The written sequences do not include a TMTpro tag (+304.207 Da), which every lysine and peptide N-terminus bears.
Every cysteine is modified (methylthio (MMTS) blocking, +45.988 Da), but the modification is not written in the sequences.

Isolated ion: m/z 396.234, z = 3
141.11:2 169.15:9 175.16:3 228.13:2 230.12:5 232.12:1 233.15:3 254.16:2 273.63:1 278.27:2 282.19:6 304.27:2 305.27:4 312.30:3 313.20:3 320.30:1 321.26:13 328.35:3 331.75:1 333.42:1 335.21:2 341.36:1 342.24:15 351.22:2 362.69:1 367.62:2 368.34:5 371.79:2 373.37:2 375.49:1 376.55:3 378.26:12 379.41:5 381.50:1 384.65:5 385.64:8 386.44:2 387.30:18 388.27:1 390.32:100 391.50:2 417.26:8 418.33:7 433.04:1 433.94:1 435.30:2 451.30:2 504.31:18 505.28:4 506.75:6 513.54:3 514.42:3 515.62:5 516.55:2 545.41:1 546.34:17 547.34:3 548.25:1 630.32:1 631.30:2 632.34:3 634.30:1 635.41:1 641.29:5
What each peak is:
mz,ion
175.16,y(1)
321.26,y(5) 2+
342.24,b(3) 2+
385.64,b(4) 2+ or y(6) 2+
417.26,y(3)
504.31,y(4)
505.28,y(4) iso1
546.34,b(2)
547.34,b(2) iso1
641.29,y(5)
Peptide matches:
  LQHSIER: very high
Formula: C45[13C]7H88N14[15N]2O15; Monoisotopic mass: 1185.6791 Da; Bonds covered: 4 of 6

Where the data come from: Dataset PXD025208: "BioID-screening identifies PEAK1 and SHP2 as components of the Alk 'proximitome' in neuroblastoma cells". Sample source (organism): Homo sapiens. Recorded for this sample: strain: neuroblastoma cell line expressing inducible ALK-BirA*; material: cells; extract: streptavidin pull-down of biotinylated proteins. Cleavage enzyme: trypsin. Instrument used: Orbitrap Fusion Lumos. Fragmentation used: CID. Low-resolution MS/MS; allow 0.5 m/z on fragment masses.